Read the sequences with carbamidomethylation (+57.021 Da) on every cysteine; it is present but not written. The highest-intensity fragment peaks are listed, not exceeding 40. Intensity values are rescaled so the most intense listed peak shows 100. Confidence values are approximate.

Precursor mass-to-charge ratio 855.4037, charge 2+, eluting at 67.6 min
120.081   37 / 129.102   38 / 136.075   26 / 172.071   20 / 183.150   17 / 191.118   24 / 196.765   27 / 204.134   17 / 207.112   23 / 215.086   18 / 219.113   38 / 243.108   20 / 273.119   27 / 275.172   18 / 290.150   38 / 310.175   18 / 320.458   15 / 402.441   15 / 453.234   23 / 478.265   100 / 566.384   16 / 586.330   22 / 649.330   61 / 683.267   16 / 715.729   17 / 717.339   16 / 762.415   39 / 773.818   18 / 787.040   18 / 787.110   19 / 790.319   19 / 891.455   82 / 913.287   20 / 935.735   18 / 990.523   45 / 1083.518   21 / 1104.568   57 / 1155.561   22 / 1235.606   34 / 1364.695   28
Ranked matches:
1. MTNGAMNVEIGNPAYK: secure, 99%
Molecular formula: C72H116N20O24S2 | Precursor error: +0.9 ppm | Explained intensity: 51% | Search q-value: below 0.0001 | Neutral mass: 1708.793 Da | Stretches of unproven order: M1-A5, G11-N12, P13-A14, Y15-K16
What each peak is: 129.10 -> y1-H2O, 136.08 -> immonium Y, 172.07 -> int NG, 215.09 -> b2-H2O, 243.11 -> int NGA, 273.12 -> int TNG, 310.18 -> y2, 478.27 -> y4, 649.33 -> y6, 762.42 -> y7, 891.46 -> y8, 990.52 -> y9, 1104.57 -> y10, 1235.61 -> y11

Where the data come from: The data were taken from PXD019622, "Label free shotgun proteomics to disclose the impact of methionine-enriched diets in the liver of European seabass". Sample species: Dicentrarchus labrax. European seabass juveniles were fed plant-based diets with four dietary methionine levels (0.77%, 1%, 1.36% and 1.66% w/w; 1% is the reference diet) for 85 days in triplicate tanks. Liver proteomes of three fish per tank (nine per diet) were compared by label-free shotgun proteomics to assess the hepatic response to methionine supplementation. Recorded for this sample: material: liver; time: 85 days of feeding. Protease: trypsin. The instrument was Q Exactive.